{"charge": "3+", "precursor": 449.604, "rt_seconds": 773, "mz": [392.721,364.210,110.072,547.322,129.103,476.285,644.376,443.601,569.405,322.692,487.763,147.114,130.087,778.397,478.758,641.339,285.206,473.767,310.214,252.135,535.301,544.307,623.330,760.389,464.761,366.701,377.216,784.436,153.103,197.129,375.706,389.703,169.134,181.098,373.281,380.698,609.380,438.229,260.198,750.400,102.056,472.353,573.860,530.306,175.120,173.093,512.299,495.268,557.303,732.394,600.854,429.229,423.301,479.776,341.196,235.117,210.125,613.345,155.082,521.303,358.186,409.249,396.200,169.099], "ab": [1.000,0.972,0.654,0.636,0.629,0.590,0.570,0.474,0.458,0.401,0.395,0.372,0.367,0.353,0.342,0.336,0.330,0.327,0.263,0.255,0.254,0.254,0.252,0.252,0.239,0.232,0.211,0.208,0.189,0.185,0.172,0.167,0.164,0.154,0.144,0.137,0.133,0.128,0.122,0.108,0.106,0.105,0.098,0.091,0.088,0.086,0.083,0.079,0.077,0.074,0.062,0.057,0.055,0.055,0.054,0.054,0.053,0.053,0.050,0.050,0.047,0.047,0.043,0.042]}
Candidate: EAGRVQHPVLLK 0.99
Modifications: none; Chemical formula: C60H103N19O16; Matched intensity: 54%; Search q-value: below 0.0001; Protein: 3-deoxy-D-arabinoheptulosonate-7-phosphate synthase (SAMN02745219_02015, A0A1M6HH68); Precursor neutral mass: 1345.790 Da
Assigned peaks:
102.056,a1
110.072,imm(H)
129.103,y1-H2O
130.087,y1-NH3
147.114,y1
169.134,int. PV-CO
173.093,a2
197.129,int. PV
260.198,y2
285.206,y5^2
310.214,int. PVL
373.281,y3
380.698,b7-H2O^2
389.703,b7^2
396.200,b4-H2O
409.249,y7-NH3^2
423.301,int. PVLL
429.229,b8-H2O^2
438.229,b8^2
443.601,prec-H2O^3
472.353,y4
478.758,b9-H2O^2
487.763,b9^2
495.268,b5-H2O
535.301,b10-H2O^2
544.307,b10^2
569.405,y5
573.860,y10^2
600.854,b11^2
609.380,y11^2
613.345,a6
623.330,b6-H2O
641.339,b6
750.400,a7
760.389,b7-H2O
778.397,b7

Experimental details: Sample from Desulfofundulus sp. TPOSR. Experimental condition: strain: TPOSR (DSM 110707); genome: GCF_011393055.1; material: cells; treatment: lactate (20 mM) as electron donor; time: mid-exponential phase. The proteins underwent trypsin digestion. Instrument and fragmentation method: Orbitrap Exploris 480, HCD.